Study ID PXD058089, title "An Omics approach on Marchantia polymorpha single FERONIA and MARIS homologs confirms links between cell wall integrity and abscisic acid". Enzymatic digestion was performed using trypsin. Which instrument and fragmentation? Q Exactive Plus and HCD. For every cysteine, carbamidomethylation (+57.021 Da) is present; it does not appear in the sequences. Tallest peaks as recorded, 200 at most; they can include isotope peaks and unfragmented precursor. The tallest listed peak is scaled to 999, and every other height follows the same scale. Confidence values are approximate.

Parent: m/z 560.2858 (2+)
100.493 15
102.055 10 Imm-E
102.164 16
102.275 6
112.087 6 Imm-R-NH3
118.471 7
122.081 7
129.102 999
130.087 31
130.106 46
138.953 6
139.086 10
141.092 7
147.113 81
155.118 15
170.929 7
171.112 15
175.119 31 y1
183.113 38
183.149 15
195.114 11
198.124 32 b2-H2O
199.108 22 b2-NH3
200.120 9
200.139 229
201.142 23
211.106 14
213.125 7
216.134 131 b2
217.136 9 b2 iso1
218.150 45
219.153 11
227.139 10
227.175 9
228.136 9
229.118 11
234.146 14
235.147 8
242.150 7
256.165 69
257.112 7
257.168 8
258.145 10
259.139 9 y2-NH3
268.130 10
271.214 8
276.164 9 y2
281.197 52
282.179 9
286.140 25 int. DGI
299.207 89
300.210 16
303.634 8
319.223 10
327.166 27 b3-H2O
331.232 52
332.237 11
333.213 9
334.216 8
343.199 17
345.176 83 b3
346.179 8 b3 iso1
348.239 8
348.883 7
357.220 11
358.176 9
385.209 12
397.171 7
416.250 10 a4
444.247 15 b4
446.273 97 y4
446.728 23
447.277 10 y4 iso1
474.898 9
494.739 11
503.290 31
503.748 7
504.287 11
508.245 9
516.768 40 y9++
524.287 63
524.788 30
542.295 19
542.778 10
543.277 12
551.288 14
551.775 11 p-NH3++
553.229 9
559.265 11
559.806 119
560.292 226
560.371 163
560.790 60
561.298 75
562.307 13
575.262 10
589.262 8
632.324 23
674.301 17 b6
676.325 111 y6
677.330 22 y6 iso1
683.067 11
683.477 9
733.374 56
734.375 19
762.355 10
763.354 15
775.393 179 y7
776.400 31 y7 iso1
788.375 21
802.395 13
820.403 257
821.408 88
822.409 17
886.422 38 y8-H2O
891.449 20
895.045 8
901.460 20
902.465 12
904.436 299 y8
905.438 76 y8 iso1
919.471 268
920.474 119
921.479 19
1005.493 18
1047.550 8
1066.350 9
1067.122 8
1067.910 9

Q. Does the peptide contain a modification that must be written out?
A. The answer is no.

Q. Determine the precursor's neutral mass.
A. 1118.557 Da, calculated as (m/z − 1.00728) × 2.

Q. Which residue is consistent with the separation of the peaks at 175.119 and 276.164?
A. The gap equals 101.045 and corresponds to threonine (T), which has a residue mass of 101.048.

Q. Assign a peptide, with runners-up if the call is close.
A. {"SKEVDDGITR": 0.99}
Probably mixed in: AKVSTEGDLAK/2 at m/z 559.81, with y1 147.113, b2 200.139, y2 218.150, b3 299.207, y3 331.232, y6 632.324, y7 733.374, b8 788.375, y8 820.403, b9 901.460, y9 919.471